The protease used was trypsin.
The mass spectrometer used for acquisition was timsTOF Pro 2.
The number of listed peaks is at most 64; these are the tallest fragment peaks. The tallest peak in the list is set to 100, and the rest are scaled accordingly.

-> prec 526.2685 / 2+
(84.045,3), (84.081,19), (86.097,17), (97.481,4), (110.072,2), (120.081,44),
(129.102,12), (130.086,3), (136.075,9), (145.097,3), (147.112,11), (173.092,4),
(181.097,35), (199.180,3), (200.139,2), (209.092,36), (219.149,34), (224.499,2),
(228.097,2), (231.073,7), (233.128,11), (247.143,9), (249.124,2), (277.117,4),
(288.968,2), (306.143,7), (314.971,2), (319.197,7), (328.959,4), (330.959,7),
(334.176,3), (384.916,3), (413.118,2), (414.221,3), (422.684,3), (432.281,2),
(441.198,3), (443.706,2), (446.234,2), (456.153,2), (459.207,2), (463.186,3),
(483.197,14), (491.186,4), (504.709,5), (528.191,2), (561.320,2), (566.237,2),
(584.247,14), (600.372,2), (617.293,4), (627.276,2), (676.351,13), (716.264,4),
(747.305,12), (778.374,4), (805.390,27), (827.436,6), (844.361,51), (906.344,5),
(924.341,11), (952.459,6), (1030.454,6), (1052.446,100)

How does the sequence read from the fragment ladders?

At charge 2+, a precursor m/z of 526.2685 gives a neutral mass of 1050.522 Da.

Here is the y series, read from the C-terminus and starting from water plus a proton (19.018):
y1 147.112: +128.094 = K
y3 319.197: +172.085 = a gap, perhaps A + T
y4 432.281: +113.084 = L/I
y5 561.320: +129.039 = E
y6 676.351: +115.031 = D
y7 805.390: +129.039 = E
y8 952.459: +147.069 = F
Spacing between the final y ion and MH+: 99.07 = V

Sequence with mass gaps: VFEDEL[gap 172.085]K. Mass does not tell L from I, so L stands for either.

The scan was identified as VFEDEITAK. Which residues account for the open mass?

172.085 Da is TA, whose residues add up to 172.085.
Its calculated mass is 1050.523 Da, and the precursor gives 1050.522.

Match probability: 0.99
Identified fragments: 147.112 is y1+, 319.197 is y3+, 432.281 is y4+, 561.320 is y5+, 676.351 is y6+, 805.390 is y7+, 952.459 is y8+, 247.143 is b2+, 129.102 is y1-H2O+, 130.086 is y1-NH3+, 200.139 is y2-H2O+, 219.149 is a2+, 459.207 is int. DEIT, 84.045 is immonium E-H2O, 84.081 is immonium K-NH3, 86.097 is immonium L/I, 120.081 is immonium F